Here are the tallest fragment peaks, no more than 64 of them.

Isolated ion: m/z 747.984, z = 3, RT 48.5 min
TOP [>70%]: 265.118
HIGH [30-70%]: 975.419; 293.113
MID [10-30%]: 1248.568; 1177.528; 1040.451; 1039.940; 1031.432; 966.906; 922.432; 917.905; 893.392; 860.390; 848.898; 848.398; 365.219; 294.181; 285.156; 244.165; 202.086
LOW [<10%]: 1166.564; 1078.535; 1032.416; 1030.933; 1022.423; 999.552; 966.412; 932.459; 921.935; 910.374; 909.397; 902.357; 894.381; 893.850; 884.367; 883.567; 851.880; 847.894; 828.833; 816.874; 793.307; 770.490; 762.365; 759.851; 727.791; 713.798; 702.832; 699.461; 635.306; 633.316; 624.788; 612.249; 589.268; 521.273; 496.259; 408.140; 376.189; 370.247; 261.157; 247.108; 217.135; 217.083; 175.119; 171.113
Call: YEDDSNNGVAHFMEHMAFK, 0.99
Modifications: none
Theoretical neutral mass: 2240.9255 Da
Share of listed intensity explained: 61%
Backbone bonds with an ion: 14 of 18
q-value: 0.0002
Source protein: Mitochondrial-processing peptidase subunit beta (PSYICH_LOCUS8300, A0A9P0CSJ0)
Residues: 80-98
Species: Psylliodes chrysocephalus
Measured neutral mass: 2240.930 Da
Assigned peaks: {"294.181": "y2", "365.219": "y3", "496.259": "y4", "633.316": "y5", "762.365": "y6", "1177.528": "y9", "589.268": "y9++", "1248.568": "y10", "624.788": "y10++", "702.832": "y12++", "759.851": "y13++", "816.874": "y14++", "860.390": "y15++", "917.905": "y16++", "975.419": "y17++", "1039.940": "y18++", "293.113": "b2", "408.140": "b3", "851.880": "y15-NH3++", "909.397": "y16-NH3++", "966.412": "y17-H2O++", "966.906": "y17-NH3++", "1030.933": "y18-H2O++", "1031.432": "y18-NH3++", "265.118": "a2", "171.113": "internal VA"}

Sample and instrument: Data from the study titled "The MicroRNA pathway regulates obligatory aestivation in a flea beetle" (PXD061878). Taxonomy: Psylliodes chrysocephalus. Conditions of this sample: material: whole body, adult females (pool of 4). enzyme=trypsin. Spectra were acquired by HCD fragmentation; the instrument was Q Exactive.